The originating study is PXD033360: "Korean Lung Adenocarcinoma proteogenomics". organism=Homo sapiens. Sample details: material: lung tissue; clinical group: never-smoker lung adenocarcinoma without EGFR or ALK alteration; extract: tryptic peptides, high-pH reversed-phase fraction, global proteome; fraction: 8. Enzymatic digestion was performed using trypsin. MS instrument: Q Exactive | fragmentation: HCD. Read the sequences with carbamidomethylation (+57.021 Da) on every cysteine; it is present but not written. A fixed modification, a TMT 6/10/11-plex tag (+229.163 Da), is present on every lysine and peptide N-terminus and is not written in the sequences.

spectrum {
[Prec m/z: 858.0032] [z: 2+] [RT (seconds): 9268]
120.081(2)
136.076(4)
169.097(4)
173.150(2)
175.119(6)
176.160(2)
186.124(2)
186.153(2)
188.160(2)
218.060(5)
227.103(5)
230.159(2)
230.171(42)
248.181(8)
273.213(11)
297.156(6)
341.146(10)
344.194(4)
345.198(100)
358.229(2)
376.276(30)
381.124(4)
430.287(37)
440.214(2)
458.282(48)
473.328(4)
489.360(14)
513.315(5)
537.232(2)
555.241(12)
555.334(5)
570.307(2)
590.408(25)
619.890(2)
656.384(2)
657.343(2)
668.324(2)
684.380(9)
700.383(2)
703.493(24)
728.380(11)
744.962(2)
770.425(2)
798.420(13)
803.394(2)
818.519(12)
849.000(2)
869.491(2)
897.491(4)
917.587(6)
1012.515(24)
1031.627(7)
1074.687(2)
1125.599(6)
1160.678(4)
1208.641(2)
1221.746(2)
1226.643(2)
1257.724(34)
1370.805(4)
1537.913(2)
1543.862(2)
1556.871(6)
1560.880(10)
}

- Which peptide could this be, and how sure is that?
  DIPENVDITLK (prob. 99%)

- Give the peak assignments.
  y_1 376.28 | y_2 489.36 | y_3 590.41 | y_4 703.49 | y_5 818.52 | y_6 917.59 | y_7 1031.63 | y_8 1160.68 | y_9 1257.72 | y_10 1370.81 | b_1 345.20 | b_2 458.28 | b_3 555.33 | b_4 684.38 | b_5 798.42 | b_6 897.49 | b_7 1012.52 | b_8 1125.60 | b_9 1226.64 | b_9-H2O 1208.64 | a_2 430.29 | a_4 656.38 | a_5 770.43 | a_6 869.49 | prec-H2O²⁺ 849.00 | int. PE 227.10 | int. PEN 341.15 | int. PENV 440.21 | int. PENVD 555.24 | int. PENVDI 668.32 | whole tag 230.17

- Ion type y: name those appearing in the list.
  y1, y2, y3, y4, y5, y6, y7, y8, y9 and y10.

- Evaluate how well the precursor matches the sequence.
  The calculated value is m/z 858.0032, and the resulting error is 0.0 ppm.